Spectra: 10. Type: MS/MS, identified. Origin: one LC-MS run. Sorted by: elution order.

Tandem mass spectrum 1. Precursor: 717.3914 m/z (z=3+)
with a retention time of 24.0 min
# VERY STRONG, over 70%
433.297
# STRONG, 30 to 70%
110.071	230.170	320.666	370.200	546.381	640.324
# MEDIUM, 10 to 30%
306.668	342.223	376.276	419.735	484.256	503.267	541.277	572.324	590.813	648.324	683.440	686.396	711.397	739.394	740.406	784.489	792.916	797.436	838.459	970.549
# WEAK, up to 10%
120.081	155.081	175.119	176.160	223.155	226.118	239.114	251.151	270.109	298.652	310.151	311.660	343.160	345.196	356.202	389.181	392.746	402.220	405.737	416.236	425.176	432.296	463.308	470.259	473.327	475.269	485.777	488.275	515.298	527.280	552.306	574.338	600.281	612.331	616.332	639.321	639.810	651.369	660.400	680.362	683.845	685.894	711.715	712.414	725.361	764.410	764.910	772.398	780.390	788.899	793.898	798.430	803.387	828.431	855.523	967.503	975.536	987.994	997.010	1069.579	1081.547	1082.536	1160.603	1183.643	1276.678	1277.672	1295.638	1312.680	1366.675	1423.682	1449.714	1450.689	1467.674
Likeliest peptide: (tmt)-DGTHVVENVDATHIGK(tmt)
Confidence in the match: near certain
Elemental formula: C87[13C]8H154N24[15N]2O30 | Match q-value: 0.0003 | Protein match: Coagulation factor XIII A chain (F13A1, P00488) | Position in protein: 448-463
Peak identities: y1 at 376.276, y2 at 433.297, y3 at 546.381, y4 at 683.440, y4²⁺ at 342.223, y5 at 784.489, y5²⁺ at 392.746, y6 at 855.523, y7 at 970.549, y7²⁺ at 485.777, b1 at 345.196, b2 at 402.220, b3 at 503.267, b4 at 640.324, b4²⁺ at 320.666, b5 at 739.394, b5²⁺ at 370.200, b6 at 838.459, b6²⁺ at 419.735, b7 at 967.503, b7²⁺ at 484.256, b8 at 1081.547, b8²⁺ at 541.277, b9²⁺ at 590.813, b10 at 1295.638, b10²⁺ at 648.324, b11 at 1366.675, b11²⁺ at 683.845, b4-H2O²⁺ at 311.660, b10-H2O²⁺ at 639.321, b10-NH3²⁺ at 639.810, b12-H2O at 1449.714, b12-NH3 at 1450.689, b12-H2O²⁺ at 725.361, b13-H2O²⁺ at 793.898, a3 at 475.269, a4 at 612.331, a5 at 711.397, precursor-NH3³⁺ at 711.715, int(HI-CO) at 223.155, int(TH) at 239.114, int(HI) at 251.151, int(ATH) at 310.151, int(VEN) at 343.160, int(DATH) at 425.176, imm. H at 110.071, cleaved tag at 230.170

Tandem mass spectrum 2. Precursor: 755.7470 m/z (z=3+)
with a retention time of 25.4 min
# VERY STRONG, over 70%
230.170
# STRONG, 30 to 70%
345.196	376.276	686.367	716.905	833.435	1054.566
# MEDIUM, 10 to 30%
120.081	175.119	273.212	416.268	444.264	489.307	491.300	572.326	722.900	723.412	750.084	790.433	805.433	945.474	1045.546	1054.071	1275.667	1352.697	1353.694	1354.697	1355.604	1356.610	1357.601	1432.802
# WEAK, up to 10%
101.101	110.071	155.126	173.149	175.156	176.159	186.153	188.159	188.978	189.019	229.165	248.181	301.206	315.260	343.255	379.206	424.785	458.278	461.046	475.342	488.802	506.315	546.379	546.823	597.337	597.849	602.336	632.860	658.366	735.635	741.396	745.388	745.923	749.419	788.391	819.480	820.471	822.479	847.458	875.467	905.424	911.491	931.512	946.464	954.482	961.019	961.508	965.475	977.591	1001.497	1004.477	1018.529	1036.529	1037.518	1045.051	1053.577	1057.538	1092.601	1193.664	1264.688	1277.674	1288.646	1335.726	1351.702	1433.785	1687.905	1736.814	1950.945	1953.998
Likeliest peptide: (tmt)-DVQNFPAATDEK(tmt)DK(tmt)
Confidence in the match: near certain
Elemental formula: C91[13C]12H164N21[15N]3O32 | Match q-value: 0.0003 | Protein match: Protein diaphanous homolog 1 (DIAPH1, O60610) | Position in protein: 1072-1085
Peak identities: y1 at 376.276, y2 at 491.300, y3²⁺ at 424.785, y4 at 977.591, y4²⁺ at 489.307, y5²⁺ at 546.823, y6 at 1193.664, y6²⁺ at 597.337, y7²⁺ at 632.860, y8 at 1335.726, y9 at 1432.802, y9²⁺ at 716.905, y10²⁺ at 790.433, y11²⁺ at 847.458, y12²⁺ at 911.491, y13²⁺ at 961.019, b1 at 345.196, b2 at 444.264, b3 at 572.326, b4 at 686.367, b5 at 833.435, b10 at 1288.646, b13²⁺ at 945.474, b8-H2O at 1054.566, a2 at 416.268, a4 at 658.366, a5 at 805.433, precursor-NH3³⁺ at 750.084, int(DEK(tmt)) at 602.336, imm. F at 120.081, cleaved tag at 230.170

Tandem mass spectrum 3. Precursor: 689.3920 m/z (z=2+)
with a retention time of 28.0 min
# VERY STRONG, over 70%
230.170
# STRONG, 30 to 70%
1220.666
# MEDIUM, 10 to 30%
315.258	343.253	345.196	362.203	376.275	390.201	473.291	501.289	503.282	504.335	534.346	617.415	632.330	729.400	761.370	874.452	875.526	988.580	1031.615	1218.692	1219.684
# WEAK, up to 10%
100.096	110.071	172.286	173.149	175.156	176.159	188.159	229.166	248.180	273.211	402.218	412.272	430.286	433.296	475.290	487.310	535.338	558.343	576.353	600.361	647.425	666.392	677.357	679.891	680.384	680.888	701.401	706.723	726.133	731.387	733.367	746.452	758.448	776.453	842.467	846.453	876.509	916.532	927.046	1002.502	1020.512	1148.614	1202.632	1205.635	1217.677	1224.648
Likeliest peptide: (tmt)-C(cam)LEELQK(tmt)
Confidence in the match: near certain
Elemental formula: C54[13C]8H106N12[15N]2O18S | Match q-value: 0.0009 | Protein match: Proteasome subunit beta type-2 (PSMB2, P49721) | Position in protein: 163-169
Peak identities: y1 at 376.275, y2 at 504.335, y3 at 617.415, y4 at 746.452, y6 at 988.580, b1 at 390.201, b2 at 503.282, b3 at 632.330, b4 at 761.370, b5 at 874.452, b6 at 1002.502, y2-NH3 at 487.310, a1 at 362.203, a2 at 475.290, a5 at 846.453, precursor-H2O²⁺ at 680.384, precursor-NH3²⁺ at 680.888, cleaved tag at 230.170

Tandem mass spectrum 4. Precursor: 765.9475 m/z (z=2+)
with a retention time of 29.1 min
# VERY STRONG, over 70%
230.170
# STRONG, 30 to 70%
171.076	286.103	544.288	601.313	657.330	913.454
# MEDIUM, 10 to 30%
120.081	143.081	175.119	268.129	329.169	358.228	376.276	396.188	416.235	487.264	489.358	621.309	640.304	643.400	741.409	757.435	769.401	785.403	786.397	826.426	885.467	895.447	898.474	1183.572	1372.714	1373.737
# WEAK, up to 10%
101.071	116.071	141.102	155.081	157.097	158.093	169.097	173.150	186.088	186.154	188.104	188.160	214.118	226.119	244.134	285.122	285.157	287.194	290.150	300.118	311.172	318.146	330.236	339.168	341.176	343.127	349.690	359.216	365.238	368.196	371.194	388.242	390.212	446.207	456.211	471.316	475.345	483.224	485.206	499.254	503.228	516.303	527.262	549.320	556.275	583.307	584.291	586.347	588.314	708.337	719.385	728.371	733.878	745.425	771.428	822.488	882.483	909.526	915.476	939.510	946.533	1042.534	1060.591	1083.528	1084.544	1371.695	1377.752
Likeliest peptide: (tmt)-GAINGEVGDLK(tmt)
Confidence in the match: very likely
Elemental formula: C61[13C]8H117N15[15N]2O21 | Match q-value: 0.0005 | Protein match: EMILIN-2 (EMILIN2, Q9BXX0) | Position in protein: 477-487
Peak identities: y1 at 376.276, y2 at 489.358, y7 at 946.533, y8 at 1060.591, b1 at 287.194, b2 at 358.228, b3 at 471.316, b6 at 771.428, b9 at 1042.534, y4-H2O at 643.400, a2 at 330.236, precursor-NH3²⁺ at 757.435, cleaved tag at 230.170

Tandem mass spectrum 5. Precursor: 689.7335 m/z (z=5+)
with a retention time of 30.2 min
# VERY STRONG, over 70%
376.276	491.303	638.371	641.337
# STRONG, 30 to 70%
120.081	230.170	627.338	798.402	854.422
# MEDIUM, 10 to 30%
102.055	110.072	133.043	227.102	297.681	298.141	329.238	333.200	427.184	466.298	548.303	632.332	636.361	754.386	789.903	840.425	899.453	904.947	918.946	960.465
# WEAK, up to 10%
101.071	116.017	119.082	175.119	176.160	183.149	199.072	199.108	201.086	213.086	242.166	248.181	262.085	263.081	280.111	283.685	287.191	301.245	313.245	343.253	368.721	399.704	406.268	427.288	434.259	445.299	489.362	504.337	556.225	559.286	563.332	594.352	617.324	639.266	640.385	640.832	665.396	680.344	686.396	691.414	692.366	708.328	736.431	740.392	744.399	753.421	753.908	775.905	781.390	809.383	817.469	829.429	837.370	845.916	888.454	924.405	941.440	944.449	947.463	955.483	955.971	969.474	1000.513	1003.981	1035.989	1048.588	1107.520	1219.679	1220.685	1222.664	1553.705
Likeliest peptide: (tmt)-VHQAAPLSDAPHDDAHGNFQYDHEAFLGR
Confidence in the match: very likely
Elemental formula: C149[13C]4H219N44[15N]O47 | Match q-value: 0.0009 | Protein match: Reticulocalbin-3 (RCN3, Q96D15) | Position in protein: 34-62
Peak identities: y1 at 175.119, y5 at 563.332, y6 at 692.366, y7 at 829.429, y8 at 944.449, y9 at 1107.520, y13 at 1553.705, b1 at 329.238, b2 at 466.298, b3 at 594.352, b3²⁺ at 297.681, b4 at 665.396, b4²⁺ at 333.200, b5 at 736.431, b5²⁺ at 368.721, b10 at 1219.679, y14-NH3²⁺ at 837.370, b13-H2O²⁺ at 775.905, a1 at 301.245, imm. Q at 101.071, imm. E at 102.055, imm. H at 110.072, imm. F at 120.081, cleaved tag at 230.170, b10 iso1 at 1220.685

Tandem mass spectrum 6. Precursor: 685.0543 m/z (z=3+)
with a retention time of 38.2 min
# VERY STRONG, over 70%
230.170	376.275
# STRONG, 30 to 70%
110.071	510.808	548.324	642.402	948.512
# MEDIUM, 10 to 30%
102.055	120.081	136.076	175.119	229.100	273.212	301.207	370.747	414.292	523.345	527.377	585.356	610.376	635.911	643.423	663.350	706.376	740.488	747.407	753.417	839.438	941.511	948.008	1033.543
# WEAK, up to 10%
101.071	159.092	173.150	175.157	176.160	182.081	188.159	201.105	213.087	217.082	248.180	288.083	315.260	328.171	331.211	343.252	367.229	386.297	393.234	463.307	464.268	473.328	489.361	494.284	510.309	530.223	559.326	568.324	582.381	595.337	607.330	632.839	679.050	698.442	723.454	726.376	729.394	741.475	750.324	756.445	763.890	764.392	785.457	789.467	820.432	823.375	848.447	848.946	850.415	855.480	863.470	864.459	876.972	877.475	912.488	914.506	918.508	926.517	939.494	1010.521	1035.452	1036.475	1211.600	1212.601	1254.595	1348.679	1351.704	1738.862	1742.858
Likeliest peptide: (tmt)-ALLDFEDK(tmt)DGDK(tmt)
Confidence in the match: near certain
Elemental formula: C83[13C]12H152N17[15N]3O29 | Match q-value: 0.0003 | Protein match: Major vault protein (MVP, Q14764) | Position in protein: 125-136
Peak identities: y1 at 376.275, y3 at 548.324, y4 at 663.350, y5²⁺ at 510.808, y6²⁺ at 568.324, y7²⁺ at 632.839, y8²⁺ at 706.376, y9²⁺ at 763.890, y10²⁺ at 820.432, y11²⁺ at 876.972, b1 at 301.207, b2 at 414.292, b3 at 527.377, b4 at 642.402, b5 at 789.467, b6 at 918.508, b7 at 1033.543, b9²⁺ at 753.417, b11²⁺ at 839.438, a1 at 273.212, a2 at 386.297, precursor-H2O³⁺ at 679.050, int(DGD) at 288.083, imm. E at 102.055, imm. F at 120.081, cleaved tag at 230.170, y9²⁺ iso1 at 764.392, y11²⁺ iso1 at 877.475

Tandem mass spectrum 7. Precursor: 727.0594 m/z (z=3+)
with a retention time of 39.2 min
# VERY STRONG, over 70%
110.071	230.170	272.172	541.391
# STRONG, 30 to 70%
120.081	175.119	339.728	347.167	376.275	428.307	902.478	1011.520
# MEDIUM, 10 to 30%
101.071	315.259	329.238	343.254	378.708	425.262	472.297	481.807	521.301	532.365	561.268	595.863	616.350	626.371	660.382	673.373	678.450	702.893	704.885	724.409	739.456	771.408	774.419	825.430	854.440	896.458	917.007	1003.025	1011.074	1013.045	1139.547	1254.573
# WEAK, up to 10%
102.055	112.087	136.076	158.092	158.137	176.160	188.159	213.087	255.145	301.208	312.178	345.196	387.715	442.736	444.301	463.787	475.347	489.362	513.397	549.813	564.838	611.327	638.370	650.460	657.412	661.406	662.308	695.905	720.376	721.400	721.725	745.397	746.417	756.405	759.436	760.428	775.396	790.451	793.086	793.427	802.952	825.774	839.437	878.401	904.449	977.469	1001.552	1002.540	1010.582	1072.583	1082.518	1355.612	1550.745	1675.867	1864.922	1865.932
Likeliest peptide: (tmt)-LEPSDK(tmt)FEISIDGDR
Confidence in the match: near certain
Elemental formula: C90[13C]8H157N21[15N]2O32 | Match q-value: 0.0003 | Protein match: Titin (TTN, Q8WZ42) | Position in protein: 9624-9638
Peak identities: y1 at 175.119, y3 at 347.167, y6 at 662.308, y7 at 775.396, y10²⁺ at 704.885, y13²⁺ at 854.440, b1 at 343.254, b2 at 472.297, b5 at 771.408, b6²⁺ at 564.838, b7²⁺ at 638.370, b8²⁺ at 702.893, b9²⁺ at 759.436, b10²⁺ at 802.952, b12²⁺ at 917.007, b14²⁺ at 1003.025, y1-NH3 at 158.092, a1 at 315.259, a2 at 444.301, imm. E at 102.055, imm. R-NH3 at 112.087, imm. F at 120.081, cleaved tag at 230.170

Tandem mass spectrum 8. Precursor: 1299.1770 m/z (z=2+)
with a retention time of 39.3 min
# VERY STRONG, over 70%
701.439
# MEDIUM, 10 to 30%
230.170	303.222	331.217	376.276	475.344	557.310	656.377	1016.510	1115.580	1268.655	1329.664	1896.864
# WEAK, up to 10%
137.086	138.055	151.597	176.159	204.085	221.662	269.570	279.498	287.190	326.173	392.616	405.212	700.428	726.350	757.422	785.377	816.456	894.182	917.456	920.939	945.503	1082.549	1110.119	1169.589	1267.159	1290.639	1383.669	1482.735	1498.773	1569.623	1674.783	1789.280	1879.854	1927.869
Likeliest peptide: (tmt)-TPEVTC(cam)VVVDVSHEDPEVK(tmt)
Confidence in the match: near certain
Elemental formula: C107[13C]8H187N25[15N]2O38S | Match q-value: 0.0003
Peak identities: y1 at 376.276, y2 at 475.344, y4 at 701.439, y5 at 816.456, y6 at 945.503, y7 at 1082.549, y8 at 1169.589, y9 at 1268.655, y10 at 1383.669, y11 at 1482.735, b1 at 331.217, b3 at 557.310, b4 at 656.377, b5 at 757.422, b6 at 917.456, b7 at 1016.510, b8 at 1115.580, b10 at 1329.664, a1 at 303.222, precursor-NH3²⁺ at 1290.639, cleaved tag at 230.170

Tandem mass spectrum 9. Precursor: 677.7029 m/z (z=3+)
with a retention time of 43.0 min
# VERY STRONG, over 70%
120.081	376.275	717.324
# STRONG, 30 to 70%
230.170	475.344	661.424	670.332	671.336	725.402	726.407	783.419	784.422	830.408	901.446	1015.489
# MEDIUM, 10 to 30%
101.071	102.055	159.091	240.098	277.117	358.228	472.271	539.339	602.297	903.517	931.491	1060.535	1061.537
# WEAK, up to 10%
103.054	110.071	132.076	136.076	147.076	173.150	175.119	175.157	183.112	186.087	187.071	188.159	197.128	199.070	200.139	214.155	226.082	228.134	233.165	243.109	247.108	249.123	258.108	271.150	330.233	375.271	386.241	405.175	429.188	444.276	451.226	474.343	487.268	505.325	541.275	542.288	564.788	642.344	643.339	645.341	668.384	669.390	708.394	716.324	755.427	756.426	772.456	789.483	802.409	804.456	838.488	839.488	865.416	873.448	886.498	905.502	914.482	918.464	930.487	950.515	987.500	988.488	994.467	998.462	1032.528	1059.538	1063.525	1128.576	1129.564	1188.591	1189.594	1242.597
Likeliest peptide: (tmt)-QEDDLANINQWVK(tmt)
Confidence in the match: near certain
Elemental formula: C84[13C]8H145N21[15N]2O28 | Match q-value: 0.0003 | Protein match: Alpha-2-antiplasmin (SERPINF2, P08697) | Position in protein: 197-209
Peak identities: y1 at 376.275, y2 at 475.344, y3 at 661.424, y4 at 789.483, y5 at 903.517, b1 at 358.228, b2 at 487.268, b3 at 602.297, b4 at 717.324, b5 at 830.408, b6 at 901.446, b7 at 1015.489, b8 at 1128.576, y4-NH3 at 772.456, y5-NH3 at 886.498, b7-NH3 at 998.462, a1 at 330.233, a5 at 802.409, a6 at 873.448, int(NQW) at 429.188, imm. Q at 101.071, imm. E at 102.055, imm. W at 159.091, cleaved tag at 230.170

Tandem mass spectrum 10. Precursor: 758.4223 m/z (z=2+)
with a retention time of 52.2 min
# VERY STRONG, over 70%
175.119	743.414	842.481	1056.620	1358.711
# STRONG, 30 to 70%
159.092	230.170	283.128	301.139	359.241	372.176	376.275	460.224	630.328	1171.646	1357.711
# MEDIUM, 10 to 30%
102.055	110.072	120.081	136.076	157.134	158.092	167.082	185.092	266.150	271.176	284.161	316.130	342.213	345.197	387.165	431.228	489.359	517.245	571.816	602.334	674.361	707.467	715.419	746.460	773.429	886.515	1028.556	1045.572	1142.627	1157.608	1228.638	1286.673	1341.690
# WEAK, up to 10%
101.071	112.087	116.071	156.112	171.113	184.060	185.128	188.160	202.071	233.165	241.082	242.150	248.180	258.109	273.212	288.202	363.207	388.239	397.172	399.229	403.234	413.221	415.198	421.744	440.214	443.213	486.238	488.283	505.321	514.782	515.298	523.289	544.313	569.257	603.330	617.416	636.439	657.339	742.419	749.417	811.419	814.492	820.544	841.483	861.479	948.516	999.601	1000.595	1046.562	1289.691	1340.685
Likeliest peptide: (tmt)-DDGLLVWEAIR
Confidence in the match: near certain
Elemental formula: C66[13C]4H111N16[15N]O20 | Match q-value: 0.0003 | Protein match: Polyunsaturated fatty acid 5-lipoxygenase (ALOX5, P09917) | Position in protein: 473-483
Peak identities: y1 at 175.119, y2 at 288.202, y3 at 359.241, y4 at 488.283, y5 at 674.361, y6 at 773.429, y7 at 886.515, y8 at 999.601, y9 at 1056.620, y10 at 1171.646, b1 at 345.197, b2 at 460.224, b3 at 517.245, b4 at 630.328, b5 at 743.414, b6 at 842.481, b7 at 1028.556, b8 at 1157.608, b9 at 1228.638, y1-NH3 at 158.092, y2-NH3 at 271.176, y3-NH3 at 342.213, y5-NH3 at 657.339, a4 at 602.334, a5 at 715.419, a6 at 814.492, precursor-H2O²⁺ at 749.417, int(AI-CO) at 157.134, int(GL) at 171.113, int(AI) at 185.128, int(WE) at 316.130, int(WEA) at 387.165, int(VWE) at 415.198, imm. E at 102.055, imm. R-NH3 at 112.087, imm. W at 159.092, cleaved tag at 230.170

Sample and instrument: Source organism: Homo sapiens. Quantitative proteomics comparing synovial tissue from rheumatoid arthritis and osteoarthritis patients undergoing joint replacement. Patient samples were pooled into three groups per disease, TMT-labelled, combined into one multiplex and fractionated by high pH reversed phase; each run is one fraction of the mixed sample. Recorded for this sample: run type: fraction series; material: synovial tissue; mixed groups: rheumatoid arthritis pools and osteoarthritis pools; extract: high pH reversed-phase peptide fraction. The proteins had been digested by trypsin. The instrument in this experiment was Q Exactive; ions were fragmented by HCD.